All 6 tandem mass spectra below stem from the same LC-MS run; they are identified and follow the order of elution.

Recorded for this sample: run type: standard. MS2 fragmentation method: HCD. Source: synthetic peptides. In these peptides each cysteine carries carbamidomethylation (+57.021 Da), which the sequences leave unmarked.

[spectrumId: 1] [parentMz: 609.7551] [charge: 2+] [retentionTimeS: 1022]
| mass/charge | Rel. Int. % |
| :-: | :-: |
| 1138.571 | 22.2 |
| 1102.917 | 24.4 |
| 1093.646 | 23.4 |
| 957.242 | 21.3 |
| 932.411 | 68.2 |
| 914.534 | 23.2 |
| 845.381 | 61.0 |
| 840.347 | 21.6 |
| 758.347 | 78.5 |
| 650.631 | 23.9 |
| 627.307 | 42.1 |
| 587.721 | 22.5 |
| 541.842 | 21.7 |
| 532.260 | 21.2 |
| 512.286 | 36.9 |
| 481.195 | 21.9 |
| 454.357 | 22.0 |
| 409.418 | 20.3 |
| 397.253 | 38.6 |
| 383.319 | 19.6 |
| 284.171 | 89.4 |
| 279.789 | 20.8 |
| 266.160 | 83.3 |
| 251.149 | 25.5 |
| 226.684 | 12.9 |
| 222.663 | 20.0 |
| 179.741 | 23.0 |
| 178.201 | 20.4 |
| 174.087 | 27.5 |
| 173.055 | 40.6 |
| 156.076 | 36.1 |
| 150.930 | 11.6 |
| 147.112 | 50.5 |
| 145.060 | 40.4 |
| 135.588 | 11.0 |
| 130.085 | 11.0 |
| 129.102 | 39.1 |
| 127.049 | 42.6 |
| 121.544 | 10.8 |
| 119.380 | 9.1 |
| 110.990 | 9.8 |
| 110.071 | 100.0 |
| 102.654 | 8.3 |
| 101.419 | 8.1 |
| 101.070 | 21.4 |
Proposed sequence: GDNSSMDDLHK [very high]
Ions assigned:
147.112,y1
284.171,y2
397.253,y3
512.286,y4
627.307,y5
758.347,y6
845.381,y7
932.411,y8
173.055,b2
129.102,y1-H2O
130.085,y1-NH3
266.160,y2-H2O
145.060,a2
251.149,int. LH
110.071,H immonium

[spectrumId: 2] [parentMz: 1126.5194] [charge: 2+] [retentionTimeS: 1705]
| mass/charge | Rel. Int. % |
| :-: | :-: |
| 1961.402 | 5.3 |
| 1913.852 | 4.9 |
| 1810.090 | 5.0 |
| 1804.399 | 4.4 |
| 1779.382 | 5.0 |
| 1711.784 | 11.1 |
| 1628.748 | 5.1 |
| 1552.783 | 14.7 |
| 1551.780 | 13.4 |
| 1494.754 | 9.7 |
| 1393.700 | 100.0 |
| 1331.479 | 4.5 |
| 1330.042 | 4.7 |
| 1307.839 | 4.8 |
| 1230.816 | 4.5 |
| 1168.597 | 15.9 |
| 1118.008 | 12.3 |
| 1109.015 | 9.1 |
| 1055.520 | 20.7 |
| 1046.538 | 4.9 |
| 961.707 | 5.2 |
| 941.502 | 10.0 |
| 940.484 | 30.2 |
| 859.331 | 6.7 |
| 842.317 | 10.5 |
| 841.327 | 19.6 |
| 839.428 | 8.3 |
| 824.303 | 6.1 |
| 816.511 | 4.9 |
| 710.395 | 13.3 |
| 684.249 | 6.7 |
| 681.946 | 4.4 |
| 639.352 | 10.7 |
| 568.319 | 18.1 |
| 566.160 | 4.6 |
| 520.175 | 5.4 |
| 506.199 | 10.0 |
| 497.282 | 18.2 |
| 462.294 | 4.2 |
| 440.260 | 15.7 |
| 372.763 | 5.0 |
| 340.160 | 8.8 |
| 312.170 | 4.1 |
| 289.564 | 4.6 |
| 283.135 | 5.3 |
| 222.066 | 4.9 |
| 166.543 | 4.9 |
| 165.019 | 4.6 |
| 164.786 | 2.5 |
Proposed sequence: GPGGASNCGTPQLDTEAAAGPPAR [very high]
Ions assigned:
440.260,y4
497.282,y5
568.319,y6
639.352,y7
710.395,y8
839.428,y9
940.484,y10
1055.520,y11
1168.597,y12
1393.700,y14
1494.754,y15
1551.780,y16
1711.784,y17
340.160,b5
859.331,b10
684.249,b8-NH3
841.327,b10-H2O
842.317,b10-NH3
1118.008,prec-NH3(2+)
1552.783,y16 isotope

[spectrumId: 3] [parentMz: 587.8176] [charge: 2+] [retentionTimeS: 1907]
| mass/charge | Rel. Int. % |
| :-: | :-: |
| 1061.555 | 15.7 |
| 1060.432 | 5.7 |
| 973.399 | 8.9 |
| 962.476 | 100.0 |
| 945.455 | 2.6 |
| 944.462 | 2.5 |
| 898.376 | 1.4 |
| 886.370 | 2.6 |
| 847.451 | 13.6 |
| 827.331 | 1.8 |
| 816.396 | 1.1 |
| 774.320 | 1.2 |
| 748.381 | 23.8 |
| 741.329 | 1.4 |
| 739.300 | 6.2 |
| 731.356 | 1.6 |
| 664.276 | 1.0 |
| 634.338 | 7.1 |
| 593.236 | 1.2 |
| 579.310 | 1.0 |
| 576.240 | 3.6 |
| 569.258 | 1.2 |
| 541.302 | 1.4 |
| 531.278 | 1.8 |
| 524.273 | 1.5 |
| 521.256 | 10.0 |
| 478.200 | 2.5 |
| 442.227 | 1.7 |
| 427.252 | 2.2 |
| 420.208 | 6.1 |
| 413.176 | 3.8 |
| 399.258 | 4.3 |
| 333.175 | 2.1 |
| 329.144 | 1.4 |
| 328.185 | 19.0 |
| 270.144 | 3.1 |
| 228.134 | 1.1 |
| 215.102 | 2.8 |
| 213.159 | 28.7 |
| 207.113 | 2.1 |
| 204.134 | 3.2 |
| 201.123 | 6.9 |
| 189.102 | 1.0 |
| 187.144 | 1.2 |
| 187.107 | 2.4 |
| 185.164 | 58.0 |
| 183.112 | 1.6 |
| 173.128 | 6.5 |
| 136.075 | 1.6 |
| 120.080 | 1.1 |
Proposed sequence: IVDVNLTSEGK [very high]
Ions assigned:
204.134,y2
333.175,y3
420.208,y4
521.256,y5
634.338,y6
748.381,y7
847.451,y8
962.476,y9
531.278,y10(2+)
213.159,b2
328.185,b3
427.252,b4
187.107,y2-NH3
731.356,y7-NH3
944.462,y9-H2O
945.455,y9-NH3
524.273,b5-NH3
185.164,a2
399.258,a4
579.310,prec-NH3(2+)
215.102,int. VD
228.134,int. NL
329.144,int. DVN
442.227,int. DVNL

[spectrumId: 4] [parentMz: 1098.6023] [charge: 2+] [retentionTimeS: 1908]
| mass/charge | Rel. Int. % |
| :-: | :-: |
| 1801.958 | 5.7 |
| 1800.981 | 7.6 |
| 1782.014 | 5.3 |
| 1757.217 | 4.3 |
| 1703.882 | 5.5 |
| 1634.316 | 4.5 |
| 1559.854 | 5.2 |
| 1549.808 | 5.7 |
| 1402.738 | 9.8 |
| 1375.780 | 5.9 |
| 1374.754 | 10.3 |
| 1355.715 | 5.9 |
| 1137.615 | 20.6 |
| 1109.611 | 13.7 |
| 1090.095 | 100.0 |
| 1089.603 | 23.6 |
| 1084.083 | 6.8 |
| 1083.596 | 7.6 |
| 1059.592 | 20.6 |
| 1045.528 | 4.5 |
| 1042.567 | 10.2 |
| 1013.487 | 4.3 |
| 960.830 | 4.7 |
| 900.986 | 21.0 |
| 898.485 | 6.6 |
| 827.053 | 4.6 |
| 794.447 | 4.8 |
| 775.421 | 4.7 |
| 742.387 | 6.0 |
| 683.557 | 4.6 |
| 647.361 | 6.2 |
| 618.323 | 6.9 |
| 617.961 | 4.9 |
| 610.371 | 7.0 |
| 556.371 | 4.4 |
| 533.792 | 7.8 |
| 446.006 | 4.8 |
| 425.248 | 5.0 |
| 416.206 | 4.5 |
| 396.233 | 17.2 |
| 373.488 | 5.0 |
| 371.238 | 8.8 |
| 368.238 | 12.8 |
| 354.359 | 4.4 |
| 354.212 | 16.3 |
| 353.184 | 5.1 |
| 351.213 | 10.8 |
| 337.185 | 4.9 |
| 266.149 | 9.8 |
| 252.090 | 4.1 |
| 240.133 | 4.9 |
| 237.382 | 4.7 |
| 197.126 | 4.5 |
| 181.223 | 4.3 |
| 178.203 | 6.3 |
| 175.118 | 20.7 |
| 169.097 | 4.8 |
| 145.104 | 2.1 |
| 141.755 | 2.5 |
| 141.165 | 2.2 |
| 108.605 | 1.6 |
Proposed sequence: RPAAPPGPPGPAAPPAPSPAAPVR [high]
Ions assigned:
175.118,y1
371.238,y3
610.371,y6
794.447,y8
1059.592,y11
775.421,y17(2+)
1800.981,y20
900.986,y20(2+)
396.233,b4
647.361,b7
898.485,b10
533.792,b12(2+)
1137.615,b13
1402.738,b16
354.212,y3-NH3
425.248,y4-NH3
1042.567,y11-NH3
368.238,a4
1109.611,a13
1374.754,a16
1089.603,prec-H2O(2+)
1090.095,prec-NH3(2+)
169.097,int. PA
197.126,int. PV
240.133,int. PAA
266.149,int. APP
337.185,int. PAAP

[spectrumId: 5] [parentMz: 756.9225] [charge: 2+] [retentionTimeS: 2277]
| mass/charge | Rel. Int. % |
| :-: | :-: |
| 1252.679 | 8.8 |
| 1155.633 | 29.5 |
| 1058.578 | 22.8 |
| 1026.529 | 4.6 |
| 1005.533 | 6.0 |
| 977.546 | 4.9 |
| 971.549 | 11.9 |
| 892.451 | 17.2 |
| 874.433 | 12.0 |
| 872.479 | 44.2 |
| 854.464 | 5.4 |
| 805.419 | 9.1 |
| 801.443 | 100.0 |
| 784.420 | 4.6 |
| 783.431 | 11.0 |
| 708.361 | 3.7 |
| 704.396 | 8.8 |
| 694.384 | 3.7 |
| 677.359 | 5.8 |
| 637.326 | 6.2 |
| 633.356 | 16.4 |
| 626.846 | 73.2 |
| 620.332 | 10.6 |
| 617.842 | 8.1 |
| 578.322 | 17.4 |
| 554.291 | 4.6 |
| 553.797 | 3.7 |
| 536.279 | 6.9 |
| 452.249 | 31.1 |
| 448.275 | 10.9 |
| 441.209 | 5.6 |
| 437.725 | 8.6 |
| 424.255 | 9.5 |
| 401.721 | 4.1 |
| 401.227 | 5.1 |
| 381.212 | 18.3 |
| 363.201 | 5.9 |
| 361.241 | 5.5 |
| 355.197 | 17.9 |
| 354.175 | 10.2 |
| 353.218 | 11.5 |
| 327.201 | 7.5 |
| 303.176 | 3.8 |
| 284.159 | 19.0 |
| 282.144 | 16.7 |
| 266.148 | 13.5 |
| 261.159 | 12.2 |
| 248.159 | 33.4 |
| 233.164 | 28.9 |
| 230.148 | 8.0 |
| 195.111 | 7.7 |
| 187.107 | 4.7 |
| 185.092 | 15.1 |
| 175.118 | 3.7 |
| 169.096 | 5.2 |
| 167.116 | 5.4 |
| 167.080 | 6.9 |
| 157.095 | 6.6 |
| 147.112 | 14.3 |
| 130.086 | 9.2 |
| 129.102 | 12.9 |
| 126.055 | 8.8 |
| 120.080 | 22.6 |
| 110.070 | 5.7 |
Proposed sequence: FLPPSVAPAGQSLTK [very high]
Ions assigned:
147.112,y1
248.159,y2
361.241,y3
448.275,y4
633.356,y6
704.396,y7
801.443,y8
401.227,y8(2+)
872.479,y9
971.549,y10
1058.578,y11
1155.633,y12
578.322,y12(2+)
1252.679,y13
626.846,y13(2+)
261.159,b2
129.102,y1-H2O
130.086,y1-NH3
230.148,y2-H2O
783.431,y8-H2O
784.420,y8-NH3
854.464,y9-H2O
617.842,y13-H2O(2+)
694.384,b7-H2O
233.164,a2
157.095,int. PS-CO
167.080,int. PS-H2O
167.116,int. PP-CO
169.096,int. AP
185.092,int. PS
187.107,int. SV
195.111,int. PP
266.148,int. PSV-H2O
282.144,int. PPS
284.159,int. PSV
354.175,int. PAGQ
355.197,int. PSVA
381.212,int. PPSV
441.209,int. PAGQS
452.249,int. PPSVA
554.291,int. PAGQSL
120.080,F immonium

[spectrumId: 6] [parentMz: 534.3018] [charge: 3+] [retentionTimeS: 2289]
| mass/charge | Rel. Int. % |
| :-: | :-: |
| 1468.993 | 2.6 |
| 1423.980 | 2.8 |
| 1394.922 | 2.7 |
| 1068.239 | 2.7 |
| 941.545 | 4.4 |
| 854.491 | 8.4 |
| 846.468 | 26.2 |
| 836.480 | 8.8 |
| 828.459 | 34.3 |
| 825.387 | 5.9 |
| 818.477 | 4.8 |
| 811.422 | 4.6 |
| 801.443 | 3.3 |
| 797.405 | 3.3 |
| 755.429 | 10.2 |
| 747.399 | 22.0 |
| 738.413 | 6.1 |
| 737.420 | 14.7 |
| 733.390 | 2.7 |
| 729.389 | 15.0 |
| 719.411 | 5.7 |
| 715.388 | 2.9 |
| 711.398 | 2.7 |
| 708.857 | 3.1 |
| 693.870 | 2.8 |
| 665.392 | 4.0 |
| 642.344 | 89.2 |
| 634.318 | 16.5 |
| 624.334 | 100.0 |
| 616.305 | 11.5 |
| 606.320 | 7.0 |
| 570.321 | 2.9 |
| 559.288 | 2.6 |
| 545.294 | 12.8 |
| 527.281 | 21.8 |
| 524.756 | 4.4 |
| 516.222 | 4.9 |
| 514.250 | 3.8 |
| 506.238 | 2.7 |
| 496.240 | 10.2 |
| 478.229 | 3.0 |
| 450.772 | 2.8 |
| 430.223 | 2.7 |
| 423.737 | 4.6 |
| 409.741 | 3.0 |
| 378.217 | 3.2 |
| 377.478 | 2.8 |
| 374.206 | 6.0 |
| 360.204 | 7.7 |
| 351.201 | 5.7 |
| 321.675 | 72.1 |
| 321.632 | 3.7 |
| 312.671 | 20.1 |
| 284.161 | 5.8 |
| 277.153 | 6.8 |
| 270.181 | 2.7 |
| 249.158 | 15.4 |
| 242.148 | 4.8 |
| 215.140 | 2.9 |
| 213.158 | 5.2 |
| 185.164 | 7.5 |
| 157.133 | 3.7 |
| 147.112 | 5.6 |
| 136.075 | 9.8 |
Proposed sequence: YLATQGIVIPPATEK [very high]
Ions assigned:
147.112,y1
545.294,y5
642.344,y6
321.675,y6(2+)
755.429,y7
378.217,y7(2+)
854.491,y8
719.411,y14(2+)
277.153,b2
634.318,b6
747.399,b7
846.468,b8
430.223,y4-H2O
527.281,y5-H2O
624.334,y6-H2O
312.671,y6-H2O(2+)
737.420,y7-H2O
836.480,y8-H2O
559.288,b5-H2O
616.305,b6-H2O
729.389,b7-H2O
828.459,b8-H2O
941.545,b9-H2O
249.158,a2
606.320,a6
818.477,a8
185.164,int. IV-CO
213.158,int. IV
270.181,int. GIV
496.240,int. PPATE
136.075,Y immonium